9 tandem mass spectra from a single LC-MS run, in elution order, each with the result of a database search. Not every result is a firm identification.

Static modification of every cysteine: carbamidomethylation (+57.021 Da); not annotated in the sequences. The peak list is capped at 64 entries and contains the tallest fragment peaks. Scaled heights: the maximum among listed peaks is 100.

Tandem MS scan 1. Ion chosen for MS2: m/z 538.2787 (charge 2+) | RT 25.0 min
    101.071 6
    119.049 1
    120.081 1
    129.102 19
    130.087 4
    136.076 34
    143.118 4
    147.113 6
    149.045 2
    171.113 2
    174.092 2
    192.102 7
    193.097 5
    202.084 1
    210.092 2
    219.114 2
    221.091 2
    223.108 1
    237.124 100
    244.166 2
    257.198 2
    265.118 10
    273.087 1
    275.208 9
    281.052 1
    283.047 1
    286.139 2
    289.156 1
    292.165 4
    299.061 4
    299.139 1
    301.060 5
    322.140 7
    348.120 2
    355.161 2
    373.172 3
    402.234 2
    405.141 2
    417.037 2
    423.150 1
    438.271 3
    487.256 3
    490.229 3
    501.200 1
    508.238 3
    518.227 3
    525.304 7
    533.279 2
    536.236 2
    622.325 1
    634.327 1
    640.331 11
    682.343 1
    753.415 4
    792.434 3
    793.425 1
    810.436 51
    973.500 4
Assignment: TYGIDSYKK at M+1 (confident, 99%)
Modifications: none
Formula: C49H75N11O16
Species: Clostridioides difficile
Annotation: 129.102 = y(1)-H2O+ | 130.087 = y(1)-NH3+ | 136.076 = imm Y | 143.118 = internal-GI-CO | 147.113 = y(1)+ | 171.113 = internal-GI | 193.097 = internal-YG-CO | 221.091 = internal-YG | 237.124 = a(2)+ | 257.198 = y(2)-H2O+ | 265.118 = b(2)+ | 275.208 = y(2)+ | 286.139 = internal-GID | 292.165 = internal-YK | 322.140 = b(3)+ | 373.172 = internal-GIDS | 438.271 = y(3)+ | 487.256 = y(8)++ | 525.304 = y(4)+ | 622.325 = y(5)-H2O+ | 640.331 = y(5)+ | 753.415 = y(6)+ | 792.434 = y(7)-H2O+ | 810.436 = y(7)+ | 973.500 = y(8)+

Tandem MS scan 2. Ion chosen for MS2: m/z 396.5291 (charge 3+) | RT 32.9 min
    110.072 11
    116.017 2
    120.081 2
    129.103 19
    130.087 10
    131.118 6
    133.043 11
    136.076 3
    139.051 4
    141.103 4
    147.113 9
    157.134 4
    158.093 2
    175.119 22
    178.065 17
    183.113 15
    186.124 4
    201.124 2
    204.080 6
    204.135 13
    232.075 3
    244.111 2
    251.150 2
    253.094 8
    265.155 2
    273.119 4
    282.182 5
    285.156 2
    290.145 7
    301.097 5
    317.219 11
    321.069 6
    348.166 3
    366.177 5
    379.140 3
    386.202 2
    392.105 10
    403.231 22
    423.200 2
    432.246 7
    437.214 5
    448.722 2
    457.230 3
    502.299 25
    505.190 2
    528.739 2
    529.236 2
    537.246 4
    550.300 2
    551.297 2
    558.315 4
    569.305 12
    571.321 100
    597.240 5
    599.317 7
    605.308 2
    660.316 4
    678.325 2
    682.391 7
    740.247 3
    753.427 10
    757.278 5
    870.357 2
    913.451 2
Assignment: ICCALHDLGK at M+1 (confident, 99%)
Modifications: only the fixed ones
Formula: C49H83N15O15S2
Species: Clostridioides difficile
Annotation: 110.072 = imm H | 129.103 = y(1)-H2O+ | 130.087 = y(1)-NH3+ | 133.043 = imm C(cam) | 147.113 = y(1)+ | 186.124 = y(2)-H2O+ | 204.135 = y(2)+ | 285.156 = y(5)++ | 317.219 = y(3)+ | 366.177 = internal-LHD | 392.105 = internal-CCA | 423.200 = internal-HDLG | 432.246 = y(4)+ | 437.214 = internal-ALHD | 448.722 = y(8)-NH3++ | 457.230 = y(8)++ | 505.190 = b(4)+ | 528.739 = y(9)-NH3++ | 529.236 = y(9)-NH3++ isotope | 537.246 = y(9)++ | 551.297 = y(5)-H2O+ | 569.305 = y(5)+ | 682.391 = y(6)+ | 753.427 = y(7)+ | 870.357 = b(7)+ | 913.451 = y(8)+

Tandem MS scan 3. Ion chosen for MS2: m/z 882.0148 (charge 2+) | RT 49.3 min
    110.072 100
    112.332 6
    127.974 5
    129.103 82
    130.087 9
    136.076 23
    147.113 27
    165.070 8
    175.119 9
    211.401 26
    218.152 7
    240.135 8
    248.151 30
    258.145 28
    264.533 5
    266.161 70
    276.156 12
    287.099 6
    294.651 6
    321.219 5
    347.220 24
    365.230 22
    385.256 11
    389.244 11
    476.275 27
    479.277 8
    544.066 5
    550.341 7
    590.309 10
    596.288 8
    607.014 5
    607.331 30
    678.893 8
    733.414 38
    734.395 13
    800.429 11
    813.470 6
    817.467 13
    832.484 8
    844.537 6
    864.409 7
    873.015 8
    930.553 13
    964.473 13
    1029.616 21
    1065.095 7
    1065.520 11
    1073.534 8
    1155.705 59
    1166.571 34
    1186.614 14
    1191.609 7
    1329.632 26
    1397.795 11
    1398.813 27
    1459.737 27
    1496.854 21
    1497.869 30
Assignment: HKVNQPILVGTVSIEK at M+1 (confident, 99%)
Modifications: none
Formula: C79H136N22O23
Species: Clostridioides difficile
Annotation: 110.072 = imm H | 129.103 = y(1)-H2O+ | 130.087 = y(1)-NH3+ | 147.113 = y(1)+ | 248.151 = b(2)-H2O+ | 258.145 = y(2)-H2O+ | 266.161 = b(2)+ | 276.156 = y(2)+ | 347.220 = b(3)-H2O+ | 365.230 = b(3)+ | 389.244 = y(3)+ | 476.275 = y(4)+ | 479.277 = b(4)+ | 590.309 = b(5)-NH3+ | 607.331 = b(5)+ | 678.893 = b(13)-NH3++ | 733.414 = y(7)+ | 800.429 = b(7)-NH3+ | 817.467 = b(7)+ | 832.484 = y(8)+ | 873.015 = prec-NH3++ | 930.553 = b(8)+ | 1029.616 = b(9)+ | 1155.705 = y(11)+ | 1397.795 = y(13)+ | 1496.854 = y(14)+ | 1497.869 = y(14)+ isotope

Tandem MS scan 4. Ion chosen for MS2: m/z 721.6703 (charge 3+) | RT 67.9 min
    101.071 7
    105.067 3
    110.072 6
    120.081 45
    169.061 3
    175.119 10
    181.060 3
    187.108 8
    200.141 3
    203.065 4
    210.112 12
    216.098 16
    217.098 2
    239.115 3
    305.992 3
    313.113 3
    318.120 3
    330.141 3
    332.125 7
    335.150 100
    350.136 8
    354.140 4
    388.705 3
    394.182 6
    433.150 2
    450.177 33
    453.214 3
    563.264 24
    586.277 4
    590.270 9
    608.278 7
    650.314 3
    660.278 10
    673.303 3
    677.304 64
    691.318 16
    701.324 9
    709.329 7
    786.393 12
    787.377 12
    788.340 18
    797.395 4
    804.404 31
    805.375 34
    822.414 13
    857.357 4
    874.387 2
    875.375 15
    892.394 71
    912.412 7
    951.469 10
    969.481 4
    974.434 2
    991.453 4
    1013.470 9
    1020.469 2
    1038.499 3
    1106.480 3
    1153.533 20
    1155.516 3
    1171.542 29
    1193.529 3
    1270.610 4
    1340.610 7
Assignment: EGANVHTIFSDVSQNIDCR at M+1 (confident, 99%)
Modifications: only the fixed ones
Formula: C89H140N28O33S
Species: Clostridioides difficile
Annotation: 101.071 = imm Q | 110.072 = imm H | 120.081 = imm F | 169.061 = b(2)-H2O+ | 175.119 = y(1)+ | 187.108 = internal-VS | 203.065 = internal-SD | 216.098 = internal-SQ | 239.115 = internal-HT | 318.120 = y(2)-NH3+ | 330.141 = internal-SQN | 332.125 = internal-FSD-H2O | 335.150 = y(2)+ | 350.136 = internal-FSD | 354.140 = b(4)-H2O+ | 394.182 = y(6)-H2O++ | 433.150 = y(3)-NH3+ | 450.177 = y(3)+ | 453.214 = b(5)-H2O+ | 563.264 = y(4)+ | 586.277 = b(11)++ | 590.270 = b(6)-H2O+ | 608.278 = b(6)+ | 660.278 = y(5)-NH3+ | 677.304 = y(5)+ | 691.318 = b(7)-H2O+ | 709.329 = b(7)+ | 788.340 = y(6)-NH3+ | 804.404 = b(8)-H2O+ | 805.375 = y(6)+ | 822.414 = b(8)+ | 874.387 = y(7)-H2O+ | 875.375 = y(7)-NH3+ | 892.394 = y(7)+ | 951.469 = b(9)-H2O+ | 969.481 = b(9)+ | 974.434 = y(8)-NH3+ | 991.453 = y(8)+ | 1038.499 = b(10)-H2O+ | 1106.480 = y(9)+ | 1153.533 = b(11)-H2O+ | 1171.542 = b(11)+ | 1193.529 = y(10)+ | 1270.610 = b(12)+ | 1340.610 = y(11)+

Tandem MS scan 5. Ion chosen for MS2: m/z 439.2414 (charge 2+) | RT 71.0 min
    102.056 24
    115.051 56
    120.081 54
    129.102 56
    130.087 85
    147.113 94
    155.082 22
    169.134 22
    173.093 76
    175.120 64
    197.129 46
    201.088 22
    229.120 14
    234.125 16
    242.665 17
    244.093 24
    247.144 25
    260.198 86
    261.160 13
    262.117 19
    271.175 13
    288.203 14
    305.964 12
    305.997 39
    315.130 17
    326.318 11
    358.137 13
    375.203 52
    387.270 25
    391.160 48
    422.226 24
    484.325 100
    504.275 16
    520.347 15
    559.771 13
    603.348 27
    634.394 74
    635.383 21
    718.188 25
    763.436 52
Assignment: (+43.01)-AENFIIK (fairly confident, 90%)
Modifications: carbamylation on the N-terminus
Formula: C40H64N10O12
Species: Clostridioides difficile
Annotation: 102.056 = imm E | 115.051 = b(1)+ | 120.081 = imm F | 129.102 = y(1)-H2O+ | 130.087 = y(1)-NH3+ | 147.113 = y(1)+ | 244.093 = b(2)+ | 260.198 = y(2)+ | 358.137 = b(3)+ | 375.203 = internal-NFI | 391.160 = internal-ENF | 520.347 = y(4)+ | 634.394 = y(5)+ | 763.436 = y(6)+

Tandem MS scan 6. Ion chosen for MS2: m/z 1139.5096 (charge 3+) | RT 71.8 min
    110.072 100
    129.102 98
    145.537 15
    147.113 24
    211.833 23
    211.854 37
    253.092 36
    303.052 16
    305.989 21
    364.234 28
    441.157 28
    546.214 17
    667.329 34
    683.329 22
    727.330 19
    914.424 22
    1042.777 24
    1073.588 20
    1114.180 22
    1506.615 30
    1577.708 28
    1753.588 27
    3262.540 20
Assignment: LLHDGM(+15.99)PSTEENLKDAAAGENYEWTDMYAK at M+1 (tentative, 55%); else LLHDGMPSTEENLKDAAAGENYEWTDM(+15.99)YAK at M+1 (doubtful, 5%)
Annotation, taking the likeliest candidate: 110.072 = imm H | 129.102 = y(1)-H2O+ | 147.113 = y(1)+ | 364.234 = b(3)+ | 683.329 = b(6)+ | 727.330 = b(13)++ | 914.424 = y(7)+ | 1506.615 = y(12)+

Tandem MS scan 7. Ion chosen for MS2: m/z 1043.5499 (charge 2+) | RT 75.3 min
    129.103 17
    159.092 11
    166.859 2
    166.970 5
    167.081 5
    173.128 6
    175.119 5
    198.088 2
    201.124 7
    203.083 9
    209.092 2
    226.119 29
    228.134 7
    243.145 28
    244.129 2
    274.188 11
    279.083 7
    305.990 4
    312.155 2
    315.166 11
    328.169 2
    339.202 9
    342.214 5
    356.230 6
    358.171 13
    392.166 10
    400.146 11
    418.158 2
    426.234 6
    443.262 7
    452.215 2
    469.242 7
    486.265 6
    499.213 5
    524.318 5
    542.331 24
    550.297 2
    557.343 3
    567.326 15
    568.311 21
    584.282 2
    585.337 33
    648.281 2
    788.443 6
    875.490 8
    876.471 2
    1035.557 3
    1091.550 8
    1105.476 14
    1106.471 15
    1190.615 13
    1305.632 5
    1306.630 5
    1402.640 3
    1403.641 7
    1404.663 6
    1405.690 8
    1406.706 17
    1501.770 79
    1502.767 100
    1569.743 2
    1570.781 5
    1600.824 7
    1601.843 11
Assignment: (+43.01)-SINKVPVDVSESPGFVVNR (fairly confident, 85%)
Modifications: carbamylation on the N-terminus
Formula: C91H148N26O30
Species: Clostridioides difficile
Annotation: 175.119 = y(1)+ | 226.119 = b(2)-H2O+ | 244.129 = b(2)+ | 312.155 = internal-PVD | 342.214 = internal-NKV | 356.230 = internal-INK | 358.171 = b(3)+ | 469.242 = b(4)-NH3+ | 486.265 = b(4)+ | 557.343 = a(5)+ | 567.326 = b(5)-H2O+ | 568.311 = b(5)-NH3+ | 585.337 = b(5)+ | 788.443 = y(7)+ | 875.490 = y(8)+ | 1091.550 = y(10)+ | 1190.615 = y(11)+ | 1305.632 = y(12)+ | 1306.630 = y(12)+ isotope | 1501.770 = y(14)+ | 1502.767 = y(14)+ isotope | 1600.824 = y(15)+

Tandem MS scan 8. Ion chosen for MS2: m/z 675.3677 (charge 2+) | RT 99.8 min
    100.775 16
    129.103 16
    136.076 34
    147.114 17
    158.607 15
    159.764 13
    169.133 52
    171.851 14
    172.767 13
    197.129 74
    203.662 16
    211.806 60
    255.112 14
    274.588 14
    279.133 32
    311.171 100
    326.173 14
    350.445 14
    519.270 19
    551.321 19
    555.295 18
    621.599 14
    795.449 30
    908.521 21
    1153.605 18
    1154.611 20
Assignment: (+26.02)-VANMIMLGAYLK (fairly confident, 85%)
Modifications: an acetaldehyde adduct on the N-terminus
Species: Clostridioides difficile
Annotation: 129.103 = y(1)-H2O+ | 136.076 = imm Y | 147.114 = y(1)+ | 169.133 = a(2)+ | 197.129 = b(2)+ | 311.171 = b(3)+ | 551.321 = y(5)+ | 555.295 = b(5)+ | 795.449 = y(7)+ | 908.521 = y(8)+ | 1153.605 = y(10)+ | 1154.611 = y(10)+ isotope

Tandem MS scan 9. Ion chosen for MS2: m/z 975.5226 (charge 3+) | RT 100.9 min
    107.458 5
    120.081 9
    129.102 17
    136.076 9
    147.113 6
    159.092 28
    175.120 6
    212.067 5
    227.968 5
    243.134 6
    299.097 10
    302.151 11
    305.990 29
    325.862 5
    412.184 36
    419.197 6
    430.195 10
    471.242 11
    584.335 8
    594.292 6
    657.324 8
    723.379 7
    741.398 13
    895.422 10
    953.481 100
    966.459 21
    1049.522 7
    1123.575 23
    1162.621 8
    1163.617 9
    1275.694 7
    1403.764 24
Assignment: ELLDIPEGYSVPFGIAVGIPDGNLPNAR at M+1 (fairly confident, 90%)
Modifications: none
Formula: C133H207N33O41
Species: Clostridioides difficile
Annotation: 120.081 = imm F | 136.076 = imm Y | 175.120 = y(1)+ | 243.134 = b(2)+ | 302.151 = internal-PFG | 471.242 = b(4)+ | 584.335 = b(5)+ | 741.398 = y(7)+ | 953.481 = y(9)+ | 1049.522 = y(10)-NH3+ | 1123.575 = y(11)+ | 1275.694 = y(13)-H2O+

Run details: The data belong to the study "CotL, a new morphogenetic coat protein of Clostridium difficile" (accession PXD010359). Derived from Clostridioides difficile 630. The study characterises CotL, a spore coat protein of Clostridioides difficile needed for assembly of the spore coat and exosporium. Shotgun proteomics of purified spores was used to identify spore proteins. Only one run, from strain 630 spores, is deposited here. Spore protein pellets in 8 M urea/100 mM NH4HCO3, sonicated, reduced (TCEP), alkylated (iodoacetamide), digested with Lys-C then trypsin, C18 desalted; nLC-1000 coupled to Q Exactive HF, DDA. Sample details: strain: 630; material: spores; extract: total spore proteins, urea 8 M. Cleavage enzyme: trypsin. Spectra from Q Exactive HF, fragmentation method HCD.